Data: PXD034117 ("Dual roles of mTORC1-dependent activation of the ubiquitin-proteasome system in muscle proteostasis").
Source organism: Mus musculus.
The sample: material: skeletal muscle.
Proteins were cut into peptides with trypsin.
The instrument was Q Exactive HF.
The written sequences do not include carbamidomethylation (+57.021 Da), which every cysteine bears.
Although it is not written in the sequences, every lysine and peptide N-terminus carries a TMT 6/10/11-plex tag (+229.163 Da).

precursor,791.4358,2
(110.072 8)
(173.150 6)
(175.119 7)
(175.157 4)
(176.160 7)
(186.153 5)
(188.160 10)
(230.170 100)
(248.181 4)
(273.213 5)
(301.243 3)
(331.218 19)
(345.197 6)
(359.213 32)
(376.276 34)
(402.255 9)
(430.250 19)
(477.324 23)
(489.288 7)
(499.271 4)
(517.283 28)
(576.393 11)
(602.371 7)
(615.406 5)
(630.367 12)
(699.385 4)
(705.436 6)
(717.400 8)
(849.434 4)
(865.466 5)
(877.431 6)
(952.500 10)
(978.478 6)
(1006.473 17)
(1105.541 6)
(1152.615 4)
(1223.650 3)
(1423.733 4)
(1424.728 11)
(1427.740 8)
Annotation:
230.170 intact tag
331.218 a1
359.213 b1
376.276 y1
402.255 a2
430.250 b2
477.324 y2
489.288 a3
499.271 b3-H2O
517.283 b3
576.393 y3
602.371 a4
630.367 b4
699.385 b5-H2O
705.436 y4
717.400 b5
849.434 a6
865.466 y5
877.431 b6
952.500 y6
978.478 a7
1006.473 b7
1105.541 b8
1152.615 y8
1223.650 y9
Candidate peptides: {"EASLSCEVTK": "99%"}
PTMs: only the fixed ones
Elemental formula: C61[13C]8H118N14[15N]2O23S
Calculated monoisotopic mass: 1580.8486 Da
Error: +5.4 ppm
Cleavages seen: 9 of 9
Measured neutral mass: 1580.857 Da